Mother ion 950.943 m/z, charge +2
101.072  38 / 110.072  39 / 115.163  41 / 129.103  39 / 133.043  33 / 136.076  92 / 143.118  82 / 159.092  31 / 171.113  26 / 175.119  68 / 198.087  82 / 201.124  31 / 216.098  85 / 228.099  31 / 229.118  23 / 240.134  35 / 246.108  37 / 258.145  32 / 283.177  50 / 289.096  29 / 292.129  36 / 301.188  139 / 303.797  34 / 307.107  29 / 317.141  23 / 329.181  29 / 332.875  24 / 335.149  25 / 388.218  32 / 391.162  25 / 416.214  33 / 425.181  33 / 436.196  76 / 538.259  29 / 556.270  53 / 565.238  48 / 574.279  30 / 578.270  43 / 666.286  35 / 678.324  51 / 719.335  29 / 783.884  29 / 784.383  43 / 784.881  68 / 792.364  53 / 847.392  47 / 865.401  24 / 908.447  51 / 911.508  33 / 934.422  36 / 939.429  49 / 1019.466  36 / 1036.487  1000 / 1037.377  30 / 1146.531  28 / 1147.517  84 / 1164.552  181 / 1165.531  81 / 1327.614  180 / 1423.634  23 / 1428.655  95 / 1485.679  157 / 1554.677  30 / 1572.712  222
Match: ASGISGTYQPFNLETC[+57.0215]R
Confidence: 0.99
Modified residues: carbamidomethylation on C16
Molecular formula: C81H125N23O28S
Matched intensity: 79%
Cleavages seen: 14 of 16
Peak assignments:
m/z 101.072: imm(Q)
m/z 133.043: imm(C(cam))
m/z 136.076: imm(Y)
m/z 143.118: internal-GI-CO
m/z 171.113: internal-GI
m/z 175.119: y1
m/z 198.087: b3-H2O
m/z 201.124: internal-IS
m/z 216.098: b3
m/z 228.099: internal-SGT-H2O
m/z 240.134: internal-SGI-H2O
m/z 246.108: internal-SGT
m/z 258.145: internal-SGI
m/z 292.129: internal-YQ
m/z 301.188: a4
m/z 317.141: y2-H2O
m/z 329.181: b4
m/z 335.149: y2
m/z 388.218: a5
m/z 416.214: b5
m/z 436.196: y3
m/z 556.270: b7-H2O
m/z 565.238: y4
m/z 574.279: b7
m/z 678.324: y5
m/z 719.335: b8-H2O
m/z 792.364: y6
m/z 847.392: b9-H2O
m/z 865.401: b9
m/z 939.429: y7
m/z 1019.466: y8-NH3
m/z 1036.487: y8
m/z 1146.531: y9-H2O
m/z 1147.517: y9-NH3
m/z 1164.552: y9
m/z 1327.614: y10
m/z 1428.655: y11
m/z 1485.679: y12
m/z 1572.712: y13

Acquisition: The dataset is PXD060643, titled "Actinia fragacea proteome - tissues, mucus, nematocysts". The sample derives from Actinia fragacea. Conditions of this sample: extract: SDT buffer protein extract, trypsin digest. Digest: trypsin. Instrument: Q Exactive HF; fragmentation: HCD.